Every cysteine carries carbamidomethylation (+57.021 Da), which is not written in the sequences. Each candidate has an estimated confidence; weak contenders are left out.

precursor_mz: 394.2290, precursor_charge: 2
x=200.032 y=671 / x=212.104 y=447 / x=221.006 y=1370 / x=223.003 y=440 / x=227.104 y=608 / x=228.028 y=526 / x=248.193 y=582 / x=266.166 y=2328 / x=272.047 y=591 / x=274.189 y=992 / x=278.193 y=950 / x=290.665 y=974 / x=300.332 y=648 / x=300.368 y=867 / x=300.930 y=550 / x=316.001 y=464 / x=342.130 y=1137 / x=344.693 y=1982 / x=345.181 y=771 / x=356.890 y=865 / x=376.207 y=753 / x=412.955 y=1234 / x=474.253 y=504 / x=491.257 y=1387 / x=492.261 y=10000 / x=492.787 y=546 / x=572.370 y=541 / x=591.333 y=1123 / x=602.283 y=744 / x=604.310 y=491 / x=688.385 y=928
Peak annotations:
- 492.261: y4
- 266.166: y2
- 344.693: y6(2+)
- 342.130: PED internal
- 591.333: y5
- 688.385: y6
- 227.104: PE internal
- 474.253: y4-18
Match: VPVPEDK[Label:2H(4)] (98%)
Elemental formula: C35H54[2H]4N8O12
Monoisotopic mass: 786.4425 Da
Mass error: +1.2 ppm
Intensity explained: 52%
Backbone bonds with an ion: 4 of 6
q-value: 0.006
Organism: Homo sapiens
Observed mass: 786.443 Da
Order not fixed by the main ion series: P4-E5, D6-K7

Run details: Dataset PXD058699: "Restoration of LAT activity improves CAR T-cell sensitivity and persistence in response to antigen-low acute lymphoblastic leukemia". Organism(s): Homo sapiens. Sample conditions: strain: Jurkat (CD22BBz CAR clone) co-incubated with NALM6; material: cells; time: 15 min co-incubation; extract: phosphopeptides (TiO2 and Fe-NTA enrichment); fraction: high pH fraction 6. Digestion: trypsin. Spectra were acquired by HCD fragmentation; the instrument was Q Exactive HF-X.